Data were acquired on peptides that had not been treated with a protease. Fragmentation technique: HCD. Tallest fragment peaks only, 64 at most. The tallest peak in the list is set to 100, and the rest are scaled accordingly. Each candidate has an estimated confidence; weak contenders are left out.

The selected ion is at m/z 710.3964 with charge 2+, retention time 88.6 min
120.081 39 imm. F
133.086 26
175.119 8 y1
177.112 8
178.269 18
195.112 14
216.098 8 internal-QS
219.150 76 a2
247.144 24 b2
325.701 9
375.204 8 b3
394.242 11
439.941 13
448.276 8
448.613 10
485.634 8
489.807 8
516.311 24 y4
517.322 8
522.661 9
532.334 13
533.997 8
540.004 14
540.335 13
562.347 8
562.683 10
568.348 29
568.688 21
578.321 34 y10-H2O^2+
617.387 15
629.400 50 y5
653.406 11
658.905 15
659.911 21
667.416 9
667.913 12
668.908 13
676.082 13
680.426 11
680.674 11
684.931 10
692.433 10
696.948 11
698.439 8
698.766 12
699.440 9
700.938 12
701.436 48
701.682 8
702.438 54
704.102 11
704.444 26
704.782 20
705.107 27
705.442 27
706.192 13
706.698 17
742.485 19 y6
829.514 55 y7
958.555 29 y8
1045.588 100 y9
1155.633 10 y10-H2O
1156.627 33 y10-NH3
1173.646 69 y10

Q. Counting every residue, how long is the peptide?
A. 12 residues long.

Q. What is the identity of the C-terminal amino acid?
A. Residue: arginine (R).

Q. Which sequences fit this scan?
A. FVQSESIIEVLR
Match confidence: 99%

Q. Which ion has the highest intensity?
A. That peak, m/z 1045.588, is y9: the last 9 residues (SESIIEVLR), charge 1+.

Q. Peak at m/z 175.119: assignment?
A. m/z 175.119: y1, the last residue (R), charge 1+.

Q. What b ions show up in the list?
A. b2 and b3.

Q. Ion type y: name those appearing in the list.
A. y1, y4, y5, y6, y7, y8, y9 and y10.